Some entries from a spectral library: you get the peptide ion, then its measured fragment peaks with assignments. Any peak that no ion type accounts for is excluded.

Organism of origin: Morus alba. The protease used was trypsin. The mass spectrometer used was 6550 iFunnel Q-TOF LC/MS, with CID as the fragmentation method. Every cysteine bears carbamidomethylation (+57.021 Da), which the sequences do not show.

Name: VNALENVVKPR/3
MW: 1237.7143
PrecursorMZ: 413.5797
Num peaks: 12
72.08 100 immonium V
86.10 28 immonium L/I
186.12 6 a2
214.12 23 b2
272.17 8 y2
400.26 10 y3
421.25 17 y7^2+
477.79 36 y8^2+
499.34 7 y4
513.31 46 y9^2+
570.33 26 y10^2+
570.83 28 y10^2+ isotope
Conf.: 99%

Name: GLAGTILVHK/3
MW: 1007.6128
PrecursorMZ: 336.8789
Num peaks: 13
86.10 24 immonium L/I
143.12 100 a2
147.11 8 y1
171.11 41 b2
230.11 6 internal AGT
305.20 7 y5^2+
317.87 4 y9^3+
346.73 7 y6-H2O^2+
375.24 5 y7-H2O^2+
384.24 23 y7^2+
400.22 6 b5
419.76 41 y8^2+
496.32 6 y4
Conf.: 98%